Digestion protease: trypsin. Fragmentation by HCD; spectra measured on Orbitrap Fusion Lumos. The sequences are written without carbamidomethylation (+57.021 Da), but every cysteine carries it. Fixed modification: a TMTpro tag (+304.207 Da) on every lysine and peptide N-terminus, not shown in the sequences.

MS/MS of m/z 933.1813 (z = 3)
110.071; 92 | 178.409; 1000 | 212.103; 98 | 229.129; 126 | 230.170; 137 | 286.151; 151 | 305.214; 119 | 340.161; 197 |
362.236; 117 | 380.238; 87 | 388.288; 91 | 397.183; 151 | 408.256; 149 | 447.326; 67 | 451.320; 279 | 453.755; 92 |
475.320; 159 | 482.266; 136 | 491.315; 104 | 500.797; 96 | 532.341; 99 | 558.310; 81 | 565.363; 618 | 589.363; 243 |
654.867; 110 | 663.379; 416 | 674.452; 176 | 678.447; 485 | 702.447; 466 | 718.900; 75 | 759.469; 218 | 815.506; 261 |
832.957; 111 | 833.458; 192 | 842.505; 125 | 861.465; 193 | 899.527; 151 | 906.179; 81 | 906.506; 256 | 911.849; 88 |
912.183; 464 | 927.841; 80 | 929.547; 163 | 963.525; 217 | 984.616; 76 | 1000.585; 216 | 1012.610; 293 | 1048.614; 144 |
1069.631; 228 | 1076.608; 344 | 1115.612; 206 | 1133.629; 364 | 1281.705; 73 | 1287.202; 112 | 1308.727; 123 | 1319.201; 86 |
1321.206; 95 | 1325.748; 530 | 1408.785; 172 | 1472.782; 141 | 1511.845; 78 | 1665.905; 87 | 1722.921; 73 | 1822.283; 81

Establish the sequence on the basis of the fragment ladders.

Precursor record: m/z 933.1813 | charge 3+ | neutral mass 2796.522 Da.

From the C-terminus, the y series, with water plus one proton (19.018) as its origin:
y1 451.320: +432.302 = K(+304.21)
y2 565.363: +114.043 = N
y3 678.447: +113.084 = L/I
y4 815.506: +137.059 = H
y5 929.547: +114.041 = N
y6 1000.585: +71.038 = A
y7 1115.612: +115.027 = D
y9 1325.748: +210.136 = perhaps L/I + P (order unknown)
Taking the last y ion from MH+ leaves 1471.78 = a gap that this step does not resolve

b fragments, read from the N-terminus, starting with one proton (1.007):
b1 362.236: +361.229 = G with the terminal +304.21
b2 475.320: +113.084 = L/I
b3 532.341: +57.021 = G
b4 589.363: +57.022 = G
b5 702.447: +113.084 = L/I
b6 759.469: +57.022 = G
b7 906.506: +147.037 = M(+15.99)
b8 963.525: +57.019 = G
b9 1076.608: +113.083 = L/I
b10 1133.629: +57.021 = G
b(n) 1472.782: +339.153 = a gap that this step does not resolve

So far the sequence reads GLGGLGM[Oxidation]GLG<gap 339.153><gap 210.136>DANHLNK, with masses in place of the unread parts. Read L as L or I.

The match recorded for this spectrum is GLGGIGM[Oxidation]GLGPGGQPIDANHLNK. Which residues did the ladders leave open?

PGGQ accounts for the 339.153 gap (calc. 339.154).
PI accounts for the 210.136 gap (calc. 210.137).
Total: 2796.520 Da calculated, 2796.522 Da from the precursor.

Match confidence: 0.99
Interpreted peaks:
| m/z | ion |
|---|---|
| 110.07 | Imm-H |
| 212.10 | internal GPG |
| 305.21 | cleaved tag |
| 340.16 | internal PGGQ |
| 362.24 | b1 |
| 408.26 | y4²⁺ |
| 447.33 | a2 |
| 451.32 | y1 |
| 475.32 | b2 |
| 500.80 | y6²⁺ |
| 532.34 | b3 |
| 558.31 | y7²⁺ |
| 565.36 | y2 |
| 589.36 | b4 |
| 654.87 | y9-NH3²⁺ |
| 663.38 | y9²⁺ |
| 674.45 | a5 |
| 678.45 | y3 |
| 702.45 | b5 |
| 718.90 | y10-NH3²⁺ |
| 759.47 | b6 |
| 815.51 | y4 |
| 832.96 | y13²⁺ |
| 833.46 | y13²⁺ 13C |
| 842.51 | b7-CH4SO |
| 861.47 | y14²⁺ |
| 899.53 | b8-CH4SO |
| 906.51 | b7 |
| 911.85 | parent-CH4SO³⁺ |
| 929.55 | y5 |
| 963.53 | b8 |
| 1000.59 | y6 |
| 1012.61 | b9-CH4SO |
| 1048.61 | a9 |
| 1069.63 | b10-CH4SO |
| 1076.61 | b9 |
| 1115.61 | y7 |
| 1133.63 | b10 |
| 1308.73 | y9-NH3 |
| 1325.75 | y9 |
| 1408.79 | b14-CH4SO |
| 1472.78 | b14 |
| 1665.91 | b16-NH3 |